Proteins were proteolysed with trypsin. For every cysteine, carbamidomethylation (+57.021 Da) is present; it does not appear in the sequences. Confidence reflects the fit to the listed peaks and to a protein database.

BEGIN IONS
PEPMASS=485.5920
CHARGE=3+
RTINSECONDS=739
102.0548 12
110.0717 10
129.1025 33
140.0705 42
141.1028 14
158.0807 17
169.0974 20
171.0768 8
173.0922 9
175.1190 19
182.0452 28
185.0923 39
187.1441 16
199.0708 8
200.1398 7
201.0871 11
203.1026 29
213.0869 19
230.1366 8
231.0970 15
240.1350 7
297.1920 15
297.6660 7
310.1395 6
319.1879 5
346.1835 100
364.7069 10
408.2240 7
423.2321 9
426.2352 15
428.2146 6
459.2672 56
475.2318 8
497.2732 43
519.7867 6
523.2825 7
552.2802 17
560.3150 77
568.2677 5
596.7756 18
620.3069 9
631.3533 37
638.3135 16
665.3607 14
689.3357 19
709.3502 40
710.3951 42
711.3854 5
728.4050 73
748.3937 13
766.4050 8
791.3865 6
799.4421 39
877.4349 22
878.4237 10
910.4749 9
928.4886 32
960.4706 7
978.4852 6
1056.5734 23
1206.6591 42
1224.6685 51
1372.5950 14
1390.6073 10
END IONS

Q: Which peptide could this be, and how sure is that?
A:
1. ETPAKEAPATLGNR, probability 0.99

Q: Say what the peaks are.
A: a1 at 102.0548 | int. PA-CO at 141.1028 | int. PA at 169.0974 | int. AT at 173.0922 | y1 at 175.1190 | int. AK at 200.1398 | int. EA at 201.0871 | a2 at 203.1026 | b2-H2O at 213.0869 | y4++ at 230.1366 | b2 at 231.0970 | int. APA at 240.1350 | int. PAK at 297.1920 | b3-H2O at 310.1395 | y3 at 346.1835 | y7++ at 364.7069 | int. PAKE at 426.2352 | y4 at 459.2672 | int. PAKEA at 497.2732 | y10-H2O++ at 519.7867 | y5 at 560.3150 | y6 at 631.3533 | b6-H2O at 638.3135 | b7-H2O at 709.3502 | y7-H2O at 710.3951 | y7-NH3 at 711.3854 | y7 at 728.4050 | y8 at 799.4421 | b9-H2O at 877.4349 | b9-NH3 at 878.4237 | y9-H2O at 910.4749 | y9 at 928.4886 | b10-H2O at 978.4852 | y10 at 1056.5734 | y12-H2O at 1206.6591 | y12 at 1224.6685

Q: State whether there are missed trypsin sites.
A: 1 in total, after K5.